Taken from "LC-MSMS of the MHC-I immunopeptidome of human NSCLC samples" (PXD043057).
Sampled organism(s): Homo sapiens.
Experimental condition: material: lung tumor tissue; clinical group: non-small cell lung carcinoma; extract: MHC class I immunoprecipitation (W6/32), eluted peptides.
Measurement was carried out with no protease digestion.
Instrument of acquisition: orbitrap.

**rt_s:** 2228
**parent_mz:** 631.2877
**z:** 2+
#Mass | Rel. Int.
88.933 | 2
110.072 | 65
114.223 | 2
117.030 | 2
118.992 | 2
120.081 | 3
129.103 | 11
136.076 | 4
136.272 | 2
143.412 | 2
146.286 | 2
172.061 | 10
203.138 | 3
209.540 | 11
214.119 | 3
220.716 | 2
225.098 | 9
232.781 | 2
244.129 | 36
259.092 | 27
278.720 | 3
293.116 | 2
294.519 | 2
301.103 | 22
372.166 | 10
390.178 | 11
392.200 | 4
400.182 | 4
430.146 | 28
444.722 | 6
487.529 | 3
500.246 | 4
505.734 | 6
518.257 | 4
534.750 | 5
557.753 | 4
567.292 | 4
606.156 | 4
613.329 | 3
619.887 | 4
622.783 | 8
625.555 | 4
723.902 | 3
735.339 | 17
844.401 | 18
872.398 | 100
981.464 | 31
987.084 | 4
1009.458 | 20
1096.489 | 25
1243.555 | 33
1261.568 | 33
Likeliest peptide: HRFYMHHSF
Conf.: 0.95
Not ruled out: n/a
Mods: none
Monoisotopic mass: 1260.5611 Da
Precursor mass error: -0.2 ppm
Bonds covered: 4 of 8
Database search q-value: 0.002
Species: Homo sapiens
Measured neutral mass: 1260.561 Da
Residues whose order the peaks leave open: H1-M5
Peak labels: 872.40 = b6, 110.07 = immonium H, 1261.57 = parent, 981.46 = a7, 1096.49 = b8, 1009.46 = b7, 844.40 = a6, 735.34 = b5, 390.18 = y3, 372.17 = y3-18, 225.10 = int(HS), 136.08 = immonium Y, 120.08 = immonium F